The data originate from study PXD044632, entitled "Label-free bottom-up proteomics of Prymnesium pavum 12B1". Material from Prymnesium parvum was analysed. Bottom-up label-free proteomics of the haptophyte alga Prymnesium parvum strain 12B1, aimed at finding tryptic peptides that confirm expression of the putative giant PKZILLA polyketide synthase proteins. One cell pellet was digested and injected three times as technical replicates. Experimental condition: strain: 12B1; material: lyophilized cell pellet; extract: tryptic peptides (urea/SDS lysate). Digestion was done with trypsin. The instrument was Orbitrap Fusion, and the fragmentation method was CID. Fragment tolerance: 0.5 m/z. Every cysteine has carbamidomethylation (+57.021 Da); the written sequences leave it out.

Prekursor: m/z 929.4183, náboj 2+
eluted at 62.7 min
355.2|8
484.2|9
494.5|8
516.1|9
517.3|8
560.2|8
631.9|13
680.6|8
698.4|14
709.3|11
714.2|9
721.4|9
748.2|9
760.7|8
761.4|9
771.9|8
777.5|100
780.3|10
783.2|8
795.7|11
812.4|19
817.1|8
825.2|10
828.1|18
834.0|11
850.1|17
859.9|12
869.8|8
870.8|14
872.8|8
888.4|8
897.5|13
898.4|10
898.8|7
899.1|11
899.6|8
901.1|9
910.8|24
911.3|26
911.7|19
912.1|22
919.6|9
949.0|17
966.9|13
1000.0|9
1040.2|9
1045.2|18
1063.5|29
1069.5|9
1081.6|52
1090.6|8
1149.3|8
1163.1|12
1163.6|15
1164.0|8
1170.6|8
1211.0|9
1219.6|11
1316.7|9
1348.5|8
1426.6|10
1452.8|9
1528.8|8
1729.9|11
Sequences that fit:
#1 LMSESM[Oxidation]ETGVPAVSM[Oxidation]TR, 0.60
#2 LM[Oxidation]SESMETGVPAVSM[Oxidation]TR, 0.25
These differ only in where the modification sits.
Precursor neutral mass: 1856.822 Da
Ions assigned, assuming the first:
355.2|8 "unknown"
484.2|9 "unknown"
494.5|8 "unknown"
516.1|9 "unknown"
517.3|8 "unknown"
560.2|8 "unknown"
631.9|13 "unknown"
680.6|8 "y6"
698.4|14 "unknown"
709.3|11 "unknown"
714.2|9 "unknown"
721.4|9 "unknown"
748.2|9 "unknown"
760.7|8 "unknown"
761.4|9 "unknown"
771.9|8 "unknown"
777.5|100 "y7"
780.3|10 "unknown"
783.2|8 "unknown"
795.7|11 "unknown"
812.4|19 "unknown"
817.1|8 "unknown"
825.2|10 "unknown"
828.1|18 "unknown"
834.0|11 "unknown"
850.1|17 "unknown"
859.9|12 "unknown"
869.8|8 "unknown"
870.8|14 "unknown"
872.8|8 "unknown"
888.4|8 "unknown"
897.5|13 "unknown"
898.4|10 "unknown"
898.8|7 "unknown"
899.1|11 "unknown"
899.6|8 "unknown"
901.1|9 "unknown"
910.8|24 "unknown"
911.3|26 "unknown"
911.7|19 "unknown"
912.1|22 "unknown"
919.6|9 "unknown"
949.0|17 "unknown"
966.9|13 "unknown"
1000.0|9 "unknown"
1040.2|9 "unknown"
1045.2|18 "unknown"
1063.5|29 "b10-18"
1069.5|9 "unknown"
1081.6|52 "b10"
1090.6|8 "unknown"
1149.3|8 "unknown"
1163.1|12 "unknown"
1163.6|15 "y11"
1164.0|8 "unknown"
1170.6|8 "unknown"
1211.0|9 "unknown"
1219.6|11 "unknown"
1316.7|9 "unknown"
1348.5|8 "b13"
1426.6|10 "unknown"
1452.8|9 "unknown"
1528.8|8 "unknown"
1729.9|11 "unknown"